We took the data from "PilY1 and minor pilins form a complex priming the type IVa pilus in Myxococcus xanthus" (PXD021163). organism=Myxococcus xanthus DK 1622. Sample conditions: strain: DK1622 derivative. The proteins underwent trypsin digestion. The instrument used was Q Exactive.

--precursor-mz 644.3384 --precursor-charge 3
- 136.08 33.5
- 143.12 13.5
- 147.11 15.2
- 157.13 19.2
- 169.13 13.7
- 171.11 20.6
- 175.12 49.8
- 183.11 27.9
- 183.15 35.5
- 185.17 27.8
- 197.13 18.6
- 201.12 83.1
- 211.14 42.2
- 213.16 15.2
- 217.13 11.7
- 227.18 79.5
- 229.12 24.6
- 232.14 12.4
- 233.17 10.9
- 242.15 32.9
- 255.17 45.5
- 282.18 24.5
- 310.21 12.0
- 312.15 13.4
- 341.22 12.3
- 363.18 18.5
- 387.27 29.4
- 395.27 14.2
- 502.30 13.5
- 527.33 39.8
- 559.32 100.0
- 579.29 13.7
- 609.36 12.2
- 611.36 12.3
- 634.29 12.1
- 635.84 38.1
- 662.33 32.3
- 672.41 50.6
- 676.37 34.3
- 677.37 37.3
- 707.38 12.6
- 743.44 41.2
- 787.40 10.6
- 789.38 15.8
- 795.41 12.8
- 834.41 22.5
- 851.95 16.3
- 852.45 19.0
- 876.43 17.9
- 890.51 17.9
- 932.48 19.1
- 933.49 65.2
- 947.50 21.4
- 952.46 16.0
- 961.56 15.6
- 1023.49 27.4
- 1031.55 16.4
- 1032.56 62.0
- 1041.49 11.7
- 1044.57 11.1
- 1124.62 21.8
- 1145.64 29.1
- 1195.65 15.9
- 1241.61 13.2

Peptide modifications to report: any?
No modification to report.

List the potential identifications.
  EVLGAEHAYAFAIGDVLR (0.99)

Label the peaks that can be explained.
136.08 imm. Y
175.12 y1
201.12 a2
229.12 b2
242.15 LGA internal
341.22 VLGA internal
387.27 y3
502.30 y4
559.32 y5
672.41 y6
743.44 y7
789.38 b8-H2O
795.41 y15(2+)
851.95 y16(2+)
852.45 y16(2+)+i
890.51 y8
952.46 b9-H2O
961.56 y9
1023.49 b10-H2O
1041.49 b10
1124.62 y10
1195.65 y11
1241.61 b12-H2O

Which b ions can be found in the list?
b2 and b10.